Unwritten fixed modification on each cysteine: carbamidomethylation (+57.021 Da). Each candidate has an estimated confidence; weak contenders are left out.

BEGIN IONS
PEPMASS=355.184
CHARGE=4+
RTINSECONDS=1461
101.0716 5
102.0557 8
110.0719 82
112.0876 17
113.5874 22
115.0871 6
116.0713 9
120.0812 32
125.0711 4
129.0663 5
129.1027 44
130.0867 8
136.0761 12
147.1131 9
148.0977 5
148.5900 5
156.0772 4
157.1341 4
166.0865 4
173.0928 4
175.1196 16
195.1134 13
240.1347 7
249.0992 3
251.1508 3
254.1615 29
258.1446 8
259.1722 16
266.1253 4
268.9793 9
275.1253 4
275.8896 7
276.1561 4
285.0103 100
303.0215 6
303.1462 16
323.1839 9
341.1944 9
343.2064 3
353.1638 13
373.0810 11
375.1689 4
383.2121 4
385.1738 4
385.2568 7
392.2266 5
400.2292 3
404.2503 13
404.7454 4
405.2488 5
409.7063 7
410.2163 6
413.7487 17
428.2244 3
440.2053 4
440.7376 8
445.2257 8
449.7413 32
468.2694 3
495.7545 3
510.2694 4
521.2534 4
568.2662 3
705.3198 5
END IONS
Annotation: y1 at 166.09, y2 at 303.15, y3 at 440.21, y4 at 568.27, y5 at 705.32, y5++ at 353.16, y6++ at 409.71, y7++ at 445.23, y8++ at 495.75, b2 at 254.16, b3 at 341.19, b4 at 428.22, b3-H2O at 323.18, b4-H2O at 410.22, a4 at 400.23, imm Q at 101.07, imm H at 110.07, imm R-NH3 at 112.09, imm F at 120.08
Ranked matches:
* RPSSTALHQHHF [firm]
Formula: C62H92N22O17
Theoretical neutral mass: 1416.7011 Da
Cleavages seen: 10 of 11
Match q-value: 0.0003

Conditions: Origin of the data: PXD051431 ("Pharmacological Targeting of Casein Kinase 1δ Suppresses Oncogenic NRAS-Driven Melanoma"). Sample: Homo sapiens. Sample conditions: strain: SK-MEL-103; material: cells; treatment: bait: empty vector (FLAG-S); extract: tandem affinity purification (anti-FLAG then S-protein). Cleaved with trypsin. Spectra from Q Exactive, fragmentation method HCD.